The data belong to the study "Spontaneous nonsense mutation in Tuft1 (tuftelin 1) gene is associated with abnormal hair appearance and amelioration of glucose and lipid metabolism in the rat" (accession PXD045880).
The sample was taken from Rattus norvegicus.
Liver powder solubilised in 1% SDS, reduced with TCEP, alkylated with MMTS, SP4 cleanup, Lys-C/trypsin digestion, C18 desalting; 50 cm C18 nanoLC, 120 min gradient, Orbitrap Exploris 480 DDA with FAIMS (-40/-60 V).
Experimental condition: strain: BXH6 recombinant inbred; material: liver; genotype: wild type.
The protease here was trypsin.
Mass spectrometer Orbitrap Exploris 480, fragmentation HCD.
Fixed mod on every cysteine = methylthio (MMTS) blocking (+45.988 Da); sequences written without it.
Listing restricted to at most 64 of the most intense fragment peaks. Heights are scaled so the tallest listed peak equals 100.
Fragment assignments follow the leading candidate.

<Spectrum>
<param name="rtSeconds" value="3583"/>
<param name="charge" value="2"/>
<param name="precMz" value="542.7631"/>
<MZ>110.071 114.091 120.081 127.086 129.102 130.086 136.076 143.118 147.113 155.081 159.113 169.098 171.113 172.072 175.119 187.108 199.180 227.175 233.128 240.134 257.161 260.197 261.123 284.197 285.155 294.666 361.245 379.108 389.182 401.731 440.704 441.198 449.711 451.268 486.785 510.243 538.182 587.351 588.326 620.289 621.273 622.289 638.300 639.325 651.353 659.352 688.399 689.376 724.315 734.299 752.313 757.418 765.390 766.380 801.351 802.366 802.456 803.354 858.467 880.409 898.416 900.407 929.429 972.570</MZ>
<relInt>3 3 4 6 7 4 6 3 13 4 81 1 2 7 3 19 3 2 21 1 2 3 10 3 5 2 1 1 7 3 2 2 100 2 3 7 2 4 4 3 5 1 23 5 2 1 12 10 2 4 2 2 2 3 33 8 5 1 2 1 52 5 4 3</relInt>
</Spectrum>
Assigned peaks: y1 +K (147.113), y2 +L (260.197), y3 +T (361.245), y4 +C (510.243), y5 +Q (638.300), y7 +PY (898.416), y7^2+ (449.711), b2 +SV (187.108), y1-H2O (129.102), y1-NH3 (130.086), y5-H2O (620.289), y5-NH3 (621.273), y7-H2O (880.409), y7-H2O^2+ (440.704), y7-NH3^2+ (441.198), b2-H2O (169.098), a2 (159.113), internal PY-CO (233.128), internal PY (261.123), internal QCT (379.108), internal PYQ (389.182), internal PYQC (538.182), internal PYQCTL (752.313), Imm-Y (136.076)
Best match: SVPYQCTLK (secure)
Elemental formula: C47H77N11O14S2 | Mass error: +2.2 ppm | Explained intensity: 69% | Cleavages seen: 6 of 8 | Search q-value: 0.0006 | Organism: Rattus norvegicus | Order taken from the database: S1-V2, P3-Y4